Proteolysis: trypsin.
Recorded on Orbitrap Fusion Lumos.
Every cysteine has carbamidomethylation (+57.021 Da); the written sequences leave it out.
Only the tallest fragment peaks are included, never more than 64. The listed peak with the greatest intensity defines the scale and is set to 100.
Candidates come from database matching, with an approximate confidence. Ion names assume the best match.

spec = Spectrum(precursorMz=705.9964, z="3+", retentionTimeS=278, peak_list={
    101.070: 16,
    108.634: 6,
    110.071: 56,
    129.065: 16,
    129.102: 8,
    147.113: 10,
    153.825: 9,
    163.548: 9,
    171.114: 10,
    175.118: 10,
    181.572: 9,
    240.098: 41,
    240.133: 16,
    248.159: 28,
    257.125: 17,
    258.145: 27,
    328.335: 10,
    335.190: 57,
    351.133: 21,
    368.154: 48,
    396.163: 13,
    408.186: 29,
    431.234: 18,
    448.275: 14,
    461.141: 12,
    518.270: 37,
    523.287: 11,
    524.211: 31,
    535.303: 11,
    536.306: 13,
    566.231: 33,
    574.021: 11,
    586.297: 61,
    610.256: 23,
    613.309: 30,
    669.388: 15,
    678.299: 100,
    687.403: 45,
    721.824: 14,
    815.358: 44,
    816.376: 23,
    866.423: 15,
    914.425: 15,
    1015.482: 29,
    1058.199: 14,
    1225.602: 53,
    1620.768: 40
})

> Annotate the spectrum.
101.070  imm Q
110.071  imm H
129.065  int. AG
175.118  y1
240.098  b2
257.125  int. QQ
351.133  b3-17
368.154  b3
396.163  int. SGNH
408.186  y8^2+
431.234  y5
518.270  y6
566.231  b5-17
613.309  y12^2+
678.299  y7
815.358  y8
914.425  y9
1015.482  y10
1225.602  y12
1620.768  y16

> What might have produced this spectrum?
{"[Gln->pyro-Glu]-QQQQSGNHPITVHCSAGAGR": "confident"}

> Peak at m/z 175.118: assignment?
At m/z 175.118 the ion is y1, which denotes the last residue (R), charge 1+.

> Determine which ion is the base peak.
At m/z 678.299: y7, corresponding to the last 7 residues (CSAGAGR), charge 1+.

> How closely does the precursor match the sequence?
The theoretical m/z is 705.9961, which gives an error of +0.4 ppm.

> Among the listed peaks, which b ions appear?
b2 and b3.